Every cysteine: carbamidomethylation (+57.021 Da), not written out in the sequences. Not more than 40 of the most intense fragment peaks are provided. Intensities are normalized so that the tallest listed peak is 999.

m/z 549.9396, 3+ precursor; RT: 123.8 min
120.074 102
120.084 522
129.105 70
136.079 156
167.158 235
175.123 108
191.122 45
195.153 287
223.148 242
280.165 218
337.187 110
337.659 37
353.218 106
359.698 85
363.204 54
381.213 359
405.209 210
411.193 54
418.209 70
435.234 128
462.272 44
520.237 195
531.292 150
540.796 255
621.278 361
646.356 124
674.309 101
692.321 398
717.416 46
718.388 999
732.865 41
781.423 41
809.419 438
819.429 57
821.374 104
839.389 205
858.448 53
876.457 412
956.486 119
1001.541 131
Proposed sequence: KGYISPYFATDTER
Probability correct: 99%
Modifications: none
Theoretical neutral mass: 1646.7940 Da
Measured neutral mass: 1646.797 Da
Specificity: one end was not made by the enzyme
Order not fixed by the main ion series: K1-I4, S5-P6, T12-R14
Fragment annotation:
mz,ion
809.42,b7+
692.32,y6+
621.28,y5+
405.21,y3+
839.39,y7+
520.24,y4+
531.29,b5-H2O+
646.36,b6+
956.49,b8+
821.37,y7-H2O+
674.31,y6-H2O+
411.19,y7-H2O++
462.27,b4+
781.42,a7+
337.66,y6-H2O++

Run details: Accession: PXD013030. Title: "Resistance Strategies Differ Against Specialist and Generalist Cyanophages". Sample conditions: organism: Synechococcus; treatment: cyanophage infection. Proteins were proteolysed with trypsin. Run on Q Exactive, fragmented with HCD.